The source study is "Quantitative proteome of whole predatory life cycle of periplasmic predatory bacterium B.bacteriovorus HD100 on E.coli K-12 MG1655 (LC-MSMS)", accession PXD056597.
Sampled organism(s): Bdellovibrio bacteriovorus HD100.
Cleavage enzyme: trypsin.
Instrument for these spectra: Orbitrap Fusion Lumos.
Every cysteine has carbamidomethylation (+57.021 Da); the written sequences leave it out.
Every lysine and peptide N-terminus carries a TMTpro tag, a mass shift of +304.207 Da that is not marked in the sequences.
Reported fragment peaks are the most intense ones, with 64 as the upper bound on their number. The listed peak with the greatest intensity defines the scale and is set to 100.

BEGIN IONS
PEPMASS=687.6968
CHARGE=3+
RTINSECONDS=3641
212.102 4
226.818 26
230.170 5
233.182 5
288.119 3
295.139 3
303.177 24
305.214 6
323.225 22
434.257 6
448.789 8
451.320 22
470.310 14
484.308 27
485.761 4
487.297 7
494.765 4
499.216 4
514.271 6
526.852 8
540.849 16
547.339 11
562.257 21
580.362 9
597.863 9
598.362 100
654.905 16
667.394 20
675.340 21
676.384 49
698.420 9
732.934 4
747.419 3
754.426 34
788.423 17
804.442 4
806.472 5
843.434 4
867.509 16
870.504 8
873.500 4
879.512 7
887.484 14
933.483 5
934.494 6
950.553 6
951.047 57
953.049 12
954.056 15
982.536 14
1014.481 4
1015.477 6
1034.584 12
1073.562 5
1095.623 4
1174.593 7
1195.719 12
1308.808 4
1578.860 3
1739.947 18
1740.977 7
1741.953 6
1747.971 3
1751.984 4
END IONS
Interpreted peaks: 303.177 is y2, 562.257 is y5, 675.340 is y6, 788.423 is y7, 1073.562 is y10, 434.257 is b1, 547.339 is b2, 676.384 is b3, 887.484 is b5, 1174.593 is b8, 288.119 is TGE internal, 499.216 is PNTGE internal, 305.214 is tag ion
First choice: EIEPNTGEVIIGSDQR
Assignment confidence: confident
Not ruled out: nothing close
Modifications: only the fixed ones; Calculated monoisotopic mass: 2060.0711 Da; Precursor error: -1.2 ppm; Intensity explained: 23%; Bonds covered: 10 of 15; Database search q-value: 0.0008; Species: Bdellovibrio bacteriovorus; Order not shown by the fragments: P4-N5, G7-E8, G12-D14, Q15-R16
Another precursor seems to contribute: AEIEGEIGDSHMGLAAR (3+), giving 487.297 is y5, 747.419 is b4, 804.442 is b5, 933.483 is b6, 1014.481 is y10